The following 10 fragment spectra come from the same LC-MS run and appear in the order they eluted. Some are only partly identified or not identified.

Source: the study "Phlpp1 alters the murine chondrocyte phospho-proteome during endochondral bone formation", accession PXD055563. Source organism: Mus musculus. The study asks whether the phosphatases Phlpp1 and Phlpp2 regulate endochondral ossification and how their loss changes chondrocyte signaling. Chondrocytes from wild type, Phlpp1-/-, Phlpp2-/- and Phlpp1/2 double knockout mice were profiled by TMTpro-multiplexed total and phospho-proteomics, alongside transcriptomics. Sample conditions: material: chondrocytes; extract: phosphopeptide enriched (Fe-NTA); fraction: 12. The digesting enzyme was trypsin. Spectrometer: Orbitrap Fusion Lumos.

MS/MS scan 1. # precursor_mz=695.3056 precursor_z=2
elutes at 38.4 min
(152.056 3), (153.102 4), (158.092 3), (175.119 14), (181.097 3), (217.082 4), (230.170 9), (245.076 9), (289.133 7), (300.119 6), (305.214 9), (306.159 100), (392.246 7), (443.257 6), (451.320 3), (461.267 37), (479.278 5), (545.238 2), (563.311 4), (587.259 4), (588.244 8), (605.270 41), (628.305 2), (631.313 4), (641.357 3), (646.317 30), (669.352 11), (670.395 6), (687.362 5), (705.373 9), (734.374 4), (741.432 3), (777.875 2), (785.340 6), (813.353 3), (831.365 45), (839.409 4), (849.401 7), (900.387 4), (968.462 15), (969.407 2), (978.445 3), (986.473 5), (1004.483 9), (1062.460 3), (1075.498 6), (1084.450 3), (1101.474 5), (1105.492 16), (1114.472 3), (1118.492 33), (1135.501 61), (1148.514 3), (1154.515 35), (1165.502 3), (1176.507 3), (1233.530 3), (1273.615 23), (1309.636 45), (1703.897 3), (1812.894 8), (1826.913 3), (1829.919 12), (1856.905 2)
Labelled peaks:
y(1): 175.12
y(2): 306.16
y(5): 605.27
y(7): 831.37
b(1): 392.25
b(4): 785.34
b(7): 1084.45
y(1)-NH3: 158.09
y(2)-NH3: 289.13
y(5)-H2O: 587.26
y(5)-NH3: 588.24
y(7)-H2O: 813.35
y(8)-H3PO4: 900.39
b(2)-H3PO4: 461.27
b(4)-H3PO4: 687.36
b(7)-H3PO4: 986.47
a(3): 628.31
p-H3PO4^2+: 646.32
internal-PSD: 300.12
tag ion: 305.21
Match: [+304.2071]-SS[+79.9663]PEPSDMR, near certain, 99%
Molecular formula: C47[13C]7H90N13[15N]2O23PS
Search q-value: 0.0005
Precursor neutral mass: 1388.597 Da

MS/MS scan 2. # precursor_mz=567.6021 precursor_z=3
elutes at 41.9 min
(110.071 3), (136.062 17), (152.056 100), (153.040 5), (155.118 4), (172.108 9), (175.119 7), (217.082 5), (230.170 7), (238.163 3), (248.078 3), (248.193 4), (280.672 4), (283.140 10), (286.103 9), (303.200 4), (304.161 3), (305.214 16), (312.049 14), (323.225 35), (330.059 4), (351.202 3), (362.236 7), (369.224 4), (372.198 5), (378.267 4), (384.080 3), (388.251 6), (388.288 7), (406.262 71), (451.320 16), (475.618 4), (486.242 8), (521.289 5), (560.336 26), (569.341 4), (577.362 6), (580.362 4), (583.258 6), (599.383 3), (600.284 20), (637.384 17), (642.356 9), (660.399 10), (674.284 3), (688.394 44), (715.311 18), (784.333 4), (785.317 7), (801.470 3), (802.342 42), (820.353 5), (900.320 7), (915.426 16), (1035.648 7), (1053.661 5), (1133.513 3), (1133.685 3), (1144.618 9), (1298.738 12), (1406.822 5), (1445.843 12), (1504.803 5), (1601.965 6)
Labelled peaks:
y(7): 900.32
b(1): 406.26
b(3): 560.34
b(4): 688.39
y(3)-H3PO4: 372.20
y(4)-H3PO4: 486.24
y(5)-H3PO4: 600.28
y(6)-H3PO4: 715.31
y(7)-H3PO4: 802.34
y(8)-H3PO4: 915.43
a(1): 378.27
a(4): 660.40
internal-PGQ: 283.14
tag ion: 305.21
Match: [+304.2071]-TPGQLSDNNS[+79.9663]RQ, near certain, 99%
Molecular formula: C59[13C]7H111N20[15N]2O28P
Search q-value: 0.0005
Precursor neutral mass: 1699.784 Da

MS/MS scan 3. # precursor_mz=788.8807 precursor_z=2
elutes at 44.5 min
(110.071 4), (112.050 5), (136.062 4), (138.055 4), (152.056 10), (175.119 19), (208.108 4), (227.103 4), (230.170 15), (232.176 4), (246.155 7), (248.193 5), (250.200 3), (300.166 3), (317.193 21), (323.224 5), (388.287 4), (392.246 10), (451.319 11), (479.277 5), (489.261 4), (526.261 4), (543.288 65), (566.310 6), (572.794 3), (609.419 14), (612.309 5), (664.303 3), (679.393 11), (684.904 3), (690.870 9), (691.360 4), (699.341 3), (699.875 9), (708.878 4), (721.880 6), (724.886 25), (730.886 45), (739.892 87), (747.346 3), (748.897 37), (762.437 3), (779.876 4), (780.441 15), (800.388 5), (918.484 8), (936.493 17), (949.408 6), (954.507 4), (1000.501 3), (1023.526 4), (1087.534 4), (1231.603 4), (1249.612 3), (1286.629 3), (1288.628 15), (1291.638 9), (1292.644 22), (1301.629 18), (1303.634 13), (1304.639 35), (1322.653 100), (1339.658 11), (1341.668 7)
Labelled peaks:
y(1): 175.12
y(2): 246.16
y(3): 317.19
y(5): 543.29
b(1): 392.25
b(2): 479.28
b(3): 566.31
b(4): 679.39
b(5): 780.44
y(3)-NH3: 300.17
y(5)-NH3: 526.26
y(6)-H3PO4: 612.31
y(7)-H3PO4: 699.34
y(8)-H3PO4: 800.39
y(10)-H3PO4: 1000.50
y(11)-H3PO4: 1087.53
b(5)-H2O: 762.44
b(7)-H3PO4: 936.49
p-H3PO4^2+: 739.89
p-H2O^2+: 779.88
internal-PE: 227.10
Match: [+304.2071]-SSSLTSS[+79.9663]PEAAR, near certain, 98%
Molecular formula: C55[13C]7H107N16[15N]2O27P
Precursor neutral mass: 1575.747 Da

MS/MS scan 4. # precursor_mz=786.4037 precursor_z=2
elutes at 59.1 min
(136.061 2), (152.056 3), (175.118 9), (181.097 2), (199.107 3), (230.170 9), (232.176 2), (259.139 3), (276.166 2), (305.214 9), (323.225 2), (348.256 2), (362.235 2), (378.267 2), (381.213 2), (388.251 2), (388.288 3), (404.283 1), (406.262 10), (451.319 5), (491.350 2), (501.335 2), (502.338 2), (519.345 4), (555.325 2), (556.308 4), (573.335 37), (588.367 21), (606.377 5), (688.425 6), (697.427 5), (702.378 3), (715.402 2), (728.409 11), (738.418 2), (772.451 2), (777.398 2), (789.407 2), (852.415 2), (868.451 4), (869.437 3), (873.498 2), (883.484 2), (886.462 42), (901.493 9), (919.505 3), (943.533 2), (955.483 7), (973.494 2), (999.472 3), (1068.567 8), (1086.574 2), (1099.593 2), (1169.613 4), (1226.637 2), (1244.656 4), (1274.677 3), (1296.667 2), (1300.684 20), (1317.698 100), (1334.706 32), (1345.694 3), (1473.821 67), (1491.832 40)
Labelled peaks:
y(1): 175.12
y(2): 276.17
y(5): 573.34
y(6): 702.38
y(7): 789.41
y(8): 886.46
b(1): 406.26
b(2): 519.35
b(6): 999.47
y(2)-NH3: 259.14
y(5)-H2O: 555.33
y(5)-NH3: 556.31
y(8)-H2O: 868.45
y(8)-NH3: 869.44
y(9)-H3PO4: 955.48
y(10)-H3PO4: 1068.57
b(2)-H2O: 501.34
b(3)-H3PO4: 588.37
b(5)-H3PO4: 772.45
b(5)-H2O: 852.42
b(6)-H3PO4: 901.49
b(8)-H3PO4: 1099.59
a(1): 378.27
a(2): 491.35
p-H2O^2+: 777.40
tag ion: 305.21
Match: [+304.2071]-TLS[+79.9663]PSEPTVTR, near certain, 99%
Molecular formula: C58[13C]7H112N15[15N]2O25P
Precursor neutral mass: 1570.793 Da

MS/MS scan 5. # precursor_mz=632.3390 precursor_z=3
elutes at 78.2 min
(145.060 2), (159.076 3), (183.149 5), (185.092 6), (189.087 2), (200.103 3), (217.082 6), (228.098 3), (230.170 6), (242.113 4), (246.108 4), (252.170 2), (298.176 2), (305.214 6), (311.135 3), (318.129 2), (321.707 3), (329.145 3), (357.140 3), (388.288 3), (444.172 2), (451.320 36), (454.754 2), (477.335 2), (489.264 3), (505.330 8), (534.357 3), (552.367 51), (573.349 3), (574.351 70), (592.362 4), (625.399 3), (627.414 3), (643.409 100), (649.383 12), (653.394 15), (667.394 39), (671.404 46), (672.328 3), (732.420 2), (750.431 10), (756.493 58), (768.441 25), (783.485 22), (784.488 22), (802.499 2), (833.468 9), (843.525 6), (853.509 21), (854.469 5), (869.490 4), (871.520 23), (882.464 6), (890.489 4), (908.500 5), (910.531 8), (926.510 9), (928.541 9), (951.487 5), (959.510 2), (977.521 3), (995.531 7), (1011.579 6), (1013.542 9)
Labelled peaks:
y(1): 451.32
y(2): 552.37
y(3): 667.39
y(4): 768.44
y(5): 869.49
y(6): 926.51
y(7): 1013.54
b(2): 505.33
b(3): 672.33
b(5): 882.46
y(2)-H2O: 534.36
y(3)-H2O: 649.38
y(4)-H2O: 750.43
y(6)-H2O: 908.50
y(6)-H2O^2+: 454.75
y(7)-H2O: 995.53
b(3)-H3PO4: 574.35
b(4)-H3PO4: 671.40
b(5)-H3PO4: 784.49
b(6)-H3PO4: 871.52
b(6)-H2O: 951.49
b(7)-H3PO4: 928.54
a(2): 477.34
a(5): 854.47
internal-SG: 145.06
internal-GT: 159.08
internal-TD-CO: 189.09
internal-TD: 217.08
internal-SGT-H2O: 228.10
internal-SGT: 246.11
internal-PLS: 298.18
internal-TTD: 318.13
tag ion: 305.21
Match: [+304.2071]-SLS[+79.9663]PLSGTTDTK[+304.2071], near certain, 99%
Molecular formula: C66[13C]14H138N15[15N]4O30P
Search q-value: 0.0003
Precursor neutral mass: 1893.995 Da

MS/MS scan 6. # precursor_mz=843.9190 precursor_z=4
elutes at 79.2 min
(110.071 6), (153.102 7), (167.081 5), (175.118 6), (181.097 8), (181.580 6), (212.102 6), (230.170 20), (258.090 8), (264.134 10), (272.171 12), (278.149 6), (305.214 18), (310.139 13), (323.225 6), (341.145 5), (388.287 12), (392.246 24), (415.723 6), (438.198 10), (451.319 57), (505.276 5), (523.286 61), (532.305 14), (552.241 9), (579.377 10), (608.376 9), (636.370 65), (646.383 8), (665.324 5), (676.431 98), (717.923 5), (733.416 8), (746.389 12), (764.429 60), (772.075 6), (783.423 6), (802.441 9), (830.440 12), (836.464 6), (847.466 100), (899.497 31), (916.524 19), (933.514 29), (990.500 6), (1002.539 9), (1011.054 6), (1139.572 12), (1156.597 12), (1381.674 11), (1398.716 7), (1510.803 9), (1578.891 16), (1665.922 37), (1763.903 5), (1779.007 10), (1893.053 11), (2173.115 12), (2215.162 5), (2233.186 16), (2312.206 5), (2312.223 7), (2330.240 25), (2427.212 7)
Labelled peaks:
y(1): 451.32
y(2): 579.38
y(3): 676.43
y(4): 836.46
y(5): 933.51
y(10): 1763.90
b(1): 392.25
b(2): 523.29
b(3): 636.37
b(4): 764.43
y(6)-H3PO4: 1002.54
y(7)-H3PO4^2+: 717.92
y(9)-H3PO4: 1578.89
y(10)-H3PO4: 1665.92
y(11)-H3PO4: 1779.01
y(12)-H3PO4: 1893.05
y(13)-H3PO4^2+: 1011.05
y(15)-H3PO4: 2233.19
y(16)-H3PO4: 2330.24
b(2)-H2O: 505.28
b(5)-H3PO4: 847.47
b(8)-H3PO4: 1156.60
a(3): 608.38
internal-PC[+57.0215]: 258.09
internal-PPD: 310.14
internal-PDQ: 341.15
internal-PPDQ: 438.20
internal-PPDQN: 552.24
internal-PPDQNL: 665.32
tag ion: 305.21
Match: [+304.2071]-SMLQT[+79.9663]PPDQNLSGSK[+304.2071]S[+79.9663]PC[+57.0215]PQK[+304.2071], near certain, 98%
Molecular formula: C119[13C]21H235N31[15N]6O49P2S2
Precursor neutral mass: 3371.647 Da

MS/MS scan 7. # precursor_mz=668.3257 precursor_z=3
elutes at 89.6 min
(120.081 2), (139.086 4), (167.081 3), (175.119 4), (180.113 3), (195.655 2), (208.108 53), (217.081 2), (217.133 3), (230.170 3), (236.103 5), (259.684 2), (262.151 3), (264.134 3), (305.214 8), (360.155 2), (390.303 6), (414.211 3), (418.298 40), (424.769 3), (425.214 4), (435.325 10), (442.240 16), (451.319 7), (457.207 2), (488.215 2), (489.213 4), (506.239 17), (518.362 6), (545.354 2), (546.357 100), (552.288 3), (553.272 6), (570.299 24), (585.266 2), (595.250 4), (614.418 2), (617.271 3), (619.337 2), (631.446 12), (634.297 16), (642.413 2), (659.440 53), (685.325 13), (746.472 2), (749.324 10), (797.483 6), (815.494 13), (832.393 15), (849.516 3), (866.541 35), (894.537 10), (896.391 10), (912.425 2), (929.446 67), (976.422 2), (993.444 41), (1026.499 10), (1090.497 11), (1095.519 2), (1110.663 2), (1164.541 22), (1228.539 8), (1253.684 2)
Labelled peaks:
y(1): 175.12
y(2): 262.15
y(4): 506.24
y(5): 634.30
y(6): 749.32
y(7): 896.39
y(8): 993.44
y(9): 1090.50
b(1): 418.30
b(2): 546.36
b(3): 659.44
b(4): 746.47
y(4)-CH4SO: 442.24
y(4)-NH3: 489.21
y(5)-CH4SO: 570.30
y(5)-NH3: 617.27
y(6)-CH4SO: 685.33
y(7)-CH4SO: 832.39
y(8)-CH4SO: 929.45
y(8)-NH3: 976.42
y(8)-H2O^2+: 488.22
y(9)-CH4SO: 1026.50
b(3)-NH3: 642.41
b(5)-H3PO4: 815.49
a(1): 390.30
a(2): 518.36
a(3): 631.45
internal-PFD: 360.16
internal-PPFD: 457.21
internal-PPFDQ: 585.27
imm F: 120.08
tag ion: 305.21
Match: [+304.2071]-LQISS[+79.9663]PPFDQPM[+15.9949]SR, near certain, 98%
Molecular formula: C78[13C]7H137N20[15N]2O29PS
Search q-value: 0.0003
Precursor neutral mass: 2001.955 Da

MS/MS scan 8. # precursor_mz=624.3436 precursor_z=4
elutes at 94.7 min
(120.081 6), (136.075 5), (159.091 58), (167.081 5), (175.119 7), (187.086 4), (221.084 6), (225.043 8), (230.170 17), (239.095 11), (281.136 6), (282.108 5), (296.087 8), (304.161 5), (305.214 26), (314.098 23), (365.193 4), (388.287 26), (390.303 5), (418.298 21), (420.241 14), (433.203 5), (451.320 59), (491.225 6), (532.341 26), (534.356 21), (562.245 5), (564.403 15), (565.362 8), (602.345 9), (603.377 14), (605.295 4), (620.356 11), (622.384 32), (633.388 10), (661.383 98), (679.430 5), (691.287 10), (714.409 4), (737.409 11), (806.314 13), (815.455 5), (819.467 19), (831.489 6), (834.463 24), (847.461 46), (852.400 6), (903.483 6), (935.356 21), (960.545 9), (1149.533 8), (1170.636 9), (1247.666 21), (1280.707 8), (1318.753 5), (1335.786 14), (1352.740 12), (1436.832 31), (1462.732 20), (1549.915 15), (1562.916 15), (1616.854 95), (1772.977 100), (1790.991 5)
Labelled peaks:
y(1): 451.32
y(2): 565.36
y(3): 622.38
y(4): 737.41
y(5): 834.46
b(1): 418.30
b(2): 532.34
b(3): 661.38
b(4): 847.46
b(5): 960.55
y(6)-H3PO4: 903.48
y(7)-H3PO4: 1335.79
y(8)-H3PO4: 1436.83
y(9)-H3PO4: 1549.92
b(8)-H3PO4: 1562.92
a(1): 390.30
a(3): 633.39
a(4): 819.47
internal-TK[+304.2071]: 534.36
imm W: 159.09
tag ion: 305.21
Match: [+304.2071]-INEWLTK[+304.2071]S[+79.9663]PDGNK[+304.2071], near certain, 98%
Molecular formula: C90[13C]21H180N21[15N]6O34P
Precursor neutral mass: 2493.345 Da

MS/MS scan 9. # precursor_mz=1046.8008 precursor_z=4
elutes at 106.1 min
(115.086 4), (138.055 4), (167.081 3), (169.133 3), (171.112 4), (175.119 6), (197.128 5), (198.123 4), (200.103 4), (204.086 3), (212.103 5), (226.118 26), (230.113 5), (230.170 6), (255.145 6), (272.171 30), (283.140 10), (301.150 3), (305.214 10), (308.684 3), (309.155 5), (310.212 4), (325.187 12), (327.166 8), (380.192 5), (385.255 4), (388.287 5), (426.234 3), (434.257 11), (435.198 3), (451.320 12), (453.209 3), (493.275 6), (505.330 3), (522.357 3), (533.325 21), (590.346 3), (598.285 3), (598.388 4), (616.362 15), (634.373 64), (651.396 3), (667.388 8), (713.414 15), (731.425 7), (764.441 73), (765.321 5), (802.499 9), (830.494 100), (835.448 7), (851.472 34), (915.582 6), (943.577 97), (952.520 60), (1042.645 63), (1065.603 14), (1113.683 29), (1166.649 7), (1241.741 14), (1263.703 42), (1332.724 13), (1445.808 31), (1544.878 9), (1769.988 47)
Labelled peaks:
y(1): 175.12
y(2): 272.17
y(3): 385.26
y(6): 667.39
y(7): 764.44
y(8): 851.47
y(9): 952.52
y(10): 1065.60
y(11): 1166.65
y(12): 1263.70
b(1): 434.26
b(2): 533.33
b(3): 634.37
b(4): 731.43
b(5): 830.49
b(6): 943.58
b(7): 1042.65
b(8): 1113.68
b(9): 1241.74
y(2)-NH3: 255.15
y(13)-H3PO4: 1332.72
y(14)-H3PO4: 1445.81
y(15)-H3PO4: 1544.88
y(17)-H3PO4: 1769.99
b(3)-H2O: 616.36
b(4)-H2O: 713.41
a(2): 505.33
a(5): 802.50
a(6): 915.58
internal-PV-CO: 169.13
internal-VA: 171.11
internal-PV: 197.13
internal-PQ-CO: 198.12
internal-AQ: 200.10
internal-PN: 212.10
internal-PQ: 226.12
internal-QT: 230.11
internal-GPQ: 283.14
internal-AQT: 301.15
internal-PPN: 309.16
internal-PVL: 310.21
internal-PQV: 325.19
internal-PQT: 327.17
internal-PPNA: 380.19
internal-TPQV: 426.23
internal-PPNAL: 493.28
tag ion: 305.21
Match: [+304.2071]-EVTPVLVAQTQSSGPQTSTTPQVLS[+79.9663]PTITSPPNALPR, near certain, 99%
Molecular formula: C173[13C]7H301N46[15N]2O63P
Precursor neutral mass: 4183.174 Da

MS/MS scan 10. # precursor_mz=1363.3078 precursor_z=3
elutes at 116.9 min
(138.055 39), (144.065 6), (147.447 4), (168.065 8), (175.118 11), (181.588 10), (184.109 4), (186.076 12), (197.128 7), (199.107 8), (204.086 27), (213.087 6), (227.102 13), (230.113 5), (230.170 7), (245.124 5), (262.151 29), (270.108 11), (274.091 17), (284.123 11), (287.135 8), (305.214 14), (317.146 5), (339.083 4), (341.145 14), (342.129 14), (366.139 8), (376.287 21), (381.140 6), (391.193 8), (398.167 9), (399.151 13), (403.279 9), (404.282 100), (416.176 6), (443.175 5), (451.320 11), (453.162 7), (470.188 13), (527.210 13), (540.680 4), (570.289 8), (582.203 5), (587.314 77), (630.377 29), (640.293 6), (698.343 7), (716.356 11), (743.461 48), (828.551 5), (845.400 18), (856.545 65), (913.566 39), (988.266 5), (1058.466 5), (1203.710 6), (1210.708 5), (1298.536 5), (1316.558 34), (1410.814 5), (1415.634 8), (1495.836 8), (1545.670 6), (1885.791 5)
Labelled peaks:
y(1): 175.12
y(2): 262.15
y(3): 391.19
y(5): 587.31
y(6): 716.36
y(7): 845.40
b(1): 404.28
b(3): 630.38
b(4): 743.46
b(5): 856.55
b(6): 913.57
b(11): 1495.84
y(2)-NH3: 245.12
y(5)-NH3: 570.29
y(6)-H2O: 698.34
y(12)-H3PO4: 1316.56
y(13)-H3PO4: 1415.63
y(17)-H3PO4: 1885.79
a(1): 376.29
a(5): 828.55
internal-PV: 197.13
internal-PE-CO: 199.11
internal-PD: 213.09
internal-PE: 227.10
internal-GPD: 270.11
internal-GPE: 284.12
internal-PDQ: 341.15
internal-PED: 342.13
internal-GPDQ: 398.17
internal-GPED: 399.15
internal-PEDQ: 470.19
tag ion: 305.21
Match: [+304.2071]-VPELLGPEDQLVLGPDQPEDEVGES[+79.9663]SEEEPVESR, toss-up, 45%; or [+304.2071]-VPELLGPEDQLVLGPDQPEDEVGESS[+79.9663]EEEPVESR, toss-up, 40%
Precursor neutral mass: 4086.902 Da